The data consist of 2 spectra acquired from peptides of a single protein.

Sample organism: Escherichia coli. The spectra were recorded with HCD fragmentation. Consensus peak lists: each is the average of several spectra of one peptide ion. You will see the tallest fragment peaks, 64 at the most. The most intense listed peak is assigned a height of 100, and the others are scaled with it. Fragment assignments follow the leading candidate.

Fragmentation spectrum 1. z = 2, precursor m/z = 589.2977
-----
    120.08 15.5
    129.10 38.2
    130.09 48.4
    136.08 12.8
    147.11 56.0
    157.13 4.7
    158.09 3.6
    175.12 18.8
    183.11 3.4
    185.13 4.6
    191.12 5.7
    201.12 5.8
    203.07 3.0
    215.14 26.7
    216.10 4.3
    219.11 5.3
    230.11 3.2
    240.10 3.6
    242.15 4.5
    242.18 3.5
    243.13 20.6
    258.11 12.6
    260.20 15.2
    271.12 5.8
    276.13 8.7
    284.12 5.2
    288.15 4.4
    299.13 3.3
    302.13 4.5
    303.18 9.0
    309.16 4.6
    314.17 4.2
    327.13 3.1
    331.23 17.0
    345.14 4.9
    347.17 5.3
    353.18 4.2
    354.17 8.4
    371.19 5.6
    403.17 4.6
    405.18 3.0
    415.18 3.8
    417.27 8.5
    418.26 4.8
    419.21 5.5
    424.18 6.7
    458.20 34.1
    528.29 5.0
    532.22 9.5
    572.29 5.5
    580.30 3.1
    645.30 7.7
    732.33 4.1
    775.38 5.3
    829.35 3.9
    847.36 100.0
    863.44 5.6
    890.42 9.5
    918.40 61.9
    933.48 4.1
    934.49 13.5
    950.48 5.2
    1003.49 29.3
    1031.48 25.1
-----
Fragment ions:
m/z 147.11: y1
m/z 260.20: y2
m/z 331.23: y3
m/z 288.15: b2
m/z 403.17: b3
m/z 532.22: b4
m/z 645.30: b5
m/z 732.33: b6
m/z 847.36: b7
m/z 918.40: b8
m/z 1031.48: b9
m/z 129.10: y1-H2O
m/z 130.09: y1-NH3
m/z 242.18: y2-H2O
m/z 271.12: b2-NH3
m/z 829.35: b7-H2O
m/z 415.18: b7-H2O²⁺
m/z 890.42: a8
m/z 1003.49: a9
m/z 580.30: precursor-H2O²⁺
m/z 157.13: int AL-CO
m/z 183.11: int LS-H2O
m/z 185.13: int AL
m/z 201.12: int LS
m/z 203.07: int SD
m/z 215.14: int EL-CO
m/z 243.13: int EL
Proposed sequence: MRDELSDALK 99%

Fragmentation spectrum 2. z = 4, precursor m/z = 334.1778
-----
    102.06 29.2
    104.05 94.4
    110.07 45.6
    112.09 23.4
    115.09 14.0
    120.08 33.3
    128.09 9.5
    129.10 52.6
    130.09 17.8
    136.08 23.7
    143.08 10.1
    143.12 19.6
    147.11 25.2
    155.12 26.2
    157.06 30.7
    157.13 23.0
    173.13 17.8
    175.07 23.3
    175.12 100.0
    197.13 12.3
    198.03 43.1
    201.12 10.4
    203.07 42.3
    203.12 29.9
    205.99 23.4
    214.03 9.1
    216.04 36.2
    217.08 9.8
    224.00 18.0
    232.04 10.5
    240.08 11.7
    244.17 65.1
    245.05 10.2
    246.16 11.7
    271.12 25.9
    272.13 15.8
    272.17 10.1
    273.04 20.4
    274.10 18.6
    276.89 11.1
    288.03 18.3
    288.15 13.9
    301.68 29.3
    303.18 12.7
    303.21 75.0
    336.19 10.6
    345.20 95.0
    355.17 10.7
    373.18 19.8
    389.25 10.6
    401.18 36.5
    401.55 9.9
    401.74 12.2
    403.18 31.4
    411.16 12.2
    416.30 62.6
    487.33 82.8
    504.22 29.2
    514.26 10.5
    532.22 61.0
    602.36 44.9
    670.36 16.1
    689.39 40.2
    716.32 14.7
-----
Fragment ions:
m/z 175.12: y1
m/z 303.21: y2
m/z 416.30: y3
m/z 487.33: y4
m/z 244.17: y4²⁺
m/z 602.36: y5
m/z 301.68: y5²⁺
m/z 689.39: y6
m/z 345.20: y6²⁺
m/z 401.74: y7²⁺
m/z 401.55: y10³⁺
m/z 288.15: b2
m/z 403.18: b3
m/z 532.22: b4
m/z 336.19: y6-H2O²⁺
m/z 271.12: b2-NH3
m/z 504.22: a4
m/z 173.13: int LS-CO
m/z 175.07: int SD-CO
m/z 201.12: int LS
m/z 203.07: int SD
m/z 272.13: int RD
m/z 274.10: int SDA
m/z 401.18: int RDE
m/z 514.26: int RDEL
m/z 102.06: imm E
m/z 104.05: imm M
m/z 112.09: imm R-NH3
Proposed sequence: MRDELSDALKR 99%

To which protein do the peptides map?
Nus factor SuhB (suhB, P0ADG4).

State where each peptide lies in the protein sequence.
MRDELSDALK (257-266), MRDELSDALKR (257-267).

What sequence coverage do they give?
Out of 267 residues, 11; that is 4%.